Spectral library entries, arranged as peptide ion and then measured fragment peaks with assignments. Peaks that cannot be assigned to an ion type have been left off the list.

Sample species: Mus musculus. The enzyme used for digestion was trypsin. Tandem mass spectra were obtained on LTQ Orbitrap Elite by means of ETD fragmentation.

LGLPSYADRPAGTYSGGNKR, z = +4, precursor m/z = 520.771
624.321 <100.0> = z12²⁺
485.310 <86.3> = c5
834.440 <83.1> = c8
840.926 <80.2> = c17²⁺
401.239 <78.5> = z3
798.878 <73.5> = z15²⁺
740.386 <73.2> = c14²⁺
602.314 <68.7> = z6
515.284 <68.4> = z5
159.101 <65.8> = z1
287.196 <65.2> = z2
783.908 <61.6> = c15²⁺
433.716 <60.8> = z8²⁺
1216.656 <39.2> = c12+i
961.989 <38.5> = c19²⁺
1215.649 <37.1> = c12
866.420 <29.7> = z8
658.855 <27.9> = c13²⁺
497.749 <26.6> = z10²⁺
458.261 <25.9> = z4
398.279 <24.6> = c4
842.408 <24.3> = z16²⁺
Posterior probability: 99%

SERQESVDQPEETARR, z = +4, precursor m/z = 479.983
485.747 <100.0> = z8²⁺
880.918 <83.2> = c15²⁺+i
647.313 <79.3> = c5
880.417 <67.4> = c15²⁺
543.261 <56.4> = z9²⁺
833.415 <52.3> = c7
518.270 <52.0> = c4
159.101 <47.4> = z1
700.832 <44.7> = z12²⁺
390.211 <43.5> = c3
971.494 <41.9> = z8+H
843.415 <32.9> = z14²⁺+i
1272.620 <29.2> = z11+H
764.863 <29.0> = z13²⁺
1086.520 <25.8> = z9+H
315.203 <23.3> = z2
734.346 <21.1> = c6
308.669 <20.6> = z5²⁺
1302.598 <20.0> = c11
592.796 <19.4> = z10²⁺
373.190 <19.0> = z6²⁺
1401.665 <17.3> = z12+H
842.913 <16.6> = z14²⁺
617.338 <16.3> = z5+H
802.371 <15.5> = c14²⁺
605.292 <14.7> = z15³⁺
1529.726 <14.3> = z13+H
1173.552 <13.3> = c10
234.109 <12.9> = c2
Posterior probability: 99%

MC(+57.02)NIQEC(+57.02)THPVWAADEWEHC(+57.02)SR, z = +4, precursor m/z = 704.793
309.106 <100.0> = c2
1206.502 <77.6> = c19²⁺
1255.026 <75.7> = z20²⁺
987.393 <57.3> = z7
159.100 <53.5> = z1
793.334 <51.5> = c6
882.889 <41.0> = z14²⁺+i
543.225 <34.6> = z4
246.132 <34.1> = z2
1330.056 <32.2> = c21²⁺
882.388 <30.9> = z14²⁺
915.900 <28.2> = c15²⁺
536.231 <28.0> = c4
1054.395 <27.6> = c8
1286.510 <27.3> = c20²⁺
422.179 <26.9> = y3
858.352 <26.9> = z6
672.259 <25.6> = z5
Posterior probability: 99%